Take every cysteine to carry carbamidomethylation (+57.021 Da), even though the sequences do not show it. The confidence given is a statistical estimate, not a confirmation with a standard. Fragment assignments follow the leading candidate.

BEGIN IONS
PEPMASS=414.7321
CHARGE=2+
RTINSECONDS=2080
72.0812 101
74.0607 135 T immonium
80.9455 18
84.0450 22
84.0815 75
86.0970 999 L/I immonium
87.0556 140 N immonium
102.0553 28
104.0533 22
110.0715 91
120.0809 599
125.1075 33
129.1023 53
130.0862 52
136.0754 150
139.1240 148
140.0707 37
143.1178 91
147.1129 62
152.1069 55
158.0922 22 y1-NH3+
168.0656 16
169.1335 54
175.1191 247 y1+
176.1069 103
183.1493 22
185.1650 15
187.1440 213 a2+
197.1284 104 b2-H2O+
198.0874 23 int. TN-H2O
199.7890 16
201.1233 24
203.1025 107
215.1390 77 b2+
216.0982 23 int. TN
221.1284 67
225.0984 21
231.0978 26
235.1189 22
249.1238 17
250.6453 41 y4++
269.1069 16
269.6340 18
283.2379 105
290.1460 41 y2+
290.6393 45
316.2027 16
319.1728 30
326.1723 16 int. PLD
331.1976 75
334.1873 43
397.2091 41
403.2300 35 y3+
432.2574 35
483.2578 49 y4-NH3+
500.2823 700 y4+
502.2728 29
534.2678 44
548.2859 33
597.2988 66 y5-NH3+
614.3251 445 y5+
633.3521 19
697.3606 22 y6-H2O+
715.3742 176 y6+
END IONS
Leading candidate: LTNPLDR
How sure: almost certain
Molecular formula: C35H61N11O12
Matched intensity: 57%
From protein: Putative vesicle-associated membrane protein (Vamp) (G4VKP4)
Position in protein: 33-39
Order not fixed by the main ion series: none

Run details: The sample comes from Schistosoma mansoni. Sample conditions: material: esophageal fragment; time: adult, 45 days after mouse infection. enzyme=trypsin.